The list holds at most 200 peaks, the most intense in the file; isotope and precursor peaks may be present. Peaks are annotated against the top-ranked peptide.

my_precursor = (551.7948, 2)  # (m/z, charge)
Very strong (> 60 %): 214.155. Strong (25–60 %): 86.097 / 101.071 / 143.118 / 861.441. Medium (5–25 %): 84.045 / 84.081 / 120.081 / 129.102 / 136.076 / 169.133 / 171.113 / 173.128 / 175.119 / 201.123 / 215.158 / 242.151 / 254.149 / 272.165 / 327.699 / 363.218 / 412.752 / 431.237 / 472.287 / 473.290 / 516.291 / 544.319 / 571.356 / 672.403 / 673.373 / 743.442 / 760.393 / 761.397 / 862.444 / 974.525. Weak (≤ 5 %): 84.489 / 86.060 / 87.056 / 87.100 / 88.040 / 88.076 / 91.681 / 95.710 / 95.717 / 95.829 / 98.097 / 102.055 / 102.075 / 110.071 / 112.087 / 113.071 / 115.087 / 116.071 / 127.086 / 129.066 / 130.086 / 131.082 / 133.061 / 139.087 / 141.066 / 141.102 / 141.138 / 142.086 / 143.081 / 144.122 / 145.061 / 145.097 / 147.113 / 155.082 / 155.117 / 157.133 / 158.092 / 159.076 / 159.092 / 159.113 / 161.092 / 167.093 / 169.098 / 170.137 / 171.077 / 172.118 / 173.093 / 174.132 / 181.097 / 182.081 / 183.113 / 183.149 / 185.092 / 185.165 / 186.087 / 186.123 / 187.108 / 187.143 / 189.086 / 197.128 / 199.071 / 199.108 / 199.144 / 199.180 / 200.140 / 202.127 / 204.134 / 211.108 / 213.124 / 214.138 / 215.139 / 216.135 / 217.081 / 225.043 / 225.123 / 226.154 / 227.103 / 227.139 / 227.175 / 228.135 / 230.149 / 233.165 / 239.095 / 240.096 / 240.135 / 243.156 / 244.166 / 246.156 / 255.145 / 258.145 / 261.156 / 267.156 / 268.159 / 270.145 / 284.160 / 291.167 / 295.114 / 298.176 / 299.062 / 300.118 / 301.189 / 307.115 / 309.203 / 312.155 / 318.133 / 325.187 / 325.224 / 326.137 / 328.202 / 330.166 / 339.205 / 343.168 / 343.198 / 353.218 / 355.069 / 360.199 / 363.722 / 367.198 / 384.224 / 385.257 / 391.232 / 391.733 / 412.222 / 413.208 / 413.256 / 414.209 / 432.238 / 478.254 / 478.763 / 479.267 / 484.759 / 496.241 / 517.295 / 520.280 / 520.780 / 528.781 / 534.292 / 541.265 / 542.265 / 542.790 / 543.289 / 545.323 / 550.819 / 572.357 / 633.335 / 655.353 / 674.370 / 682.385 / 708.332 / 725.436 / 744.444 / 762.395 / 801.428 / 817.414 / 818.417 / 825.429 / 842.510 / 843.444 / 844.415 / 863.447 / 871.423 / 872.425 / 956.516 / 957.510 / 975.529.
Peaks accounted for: 214.155 = a2, 861.441 = y8, 101.071 = a1, 86.097 = Imm-L/I, 862.444 = y8 iso1, 760.393 = y7, 242.151 = b2, 544.319 = y5, 175.119 = y1, 215.158 = a2 iso1, 431.237 = y4, 761.397 = y7 iso1, 84.045 = Imm-E-18, 974.525 = y9, 863.447 = y8 iso2, 197.128 = internal-LT-18, 102.055 = Imm-E, 215.139 = internal-LT, 360.199 = y3, 545.323 = y5 iso1, 975.529 = y9 iso1, 343.198 = b3, 87.100 = Imm-L/I iso1, 171.077 = internal-TS-18, 158.092 = y1-17, 542.790 = precursor-18^2, 187.143 = internal-LT-28, 478.763 = y9-18^2, 956.516 = y9-18, 87.056 = Imm-N, 246.156 = y2, 844.415 = y8-17, 189.086 = internal-TS, 102.075 = a1 iso1, 432.238 = y4 iso1, 186.087 = internal-AN, 543.289 = precursor-18^2 iso1, 243.156 = b2 iso1, 161.092 = internal-TS-28, 217.081 = internal-SE, 412.222 = b4-18, 112.087 = Imm-R-17, 479.267 = y9-18^2 iso1, 325.187 = b3-18, 343.168 = y3-17, 414.209 = y4-17, 655.353 = y6-18, 129.066 = b1, 762.395 = y7 iso2, 199.071 = internal-SE-18, 541.265 = b5-18, 330.166 = internal-SEL, 312.155 = internal-SEL-18
Leading candidate: (+57.02)-ALTSELANAR (80%); or none of these (20%)

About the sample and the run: Recorded for this sample: material: lung. Enzymatic digestion was performed using trypsin. Fragmented using HCD.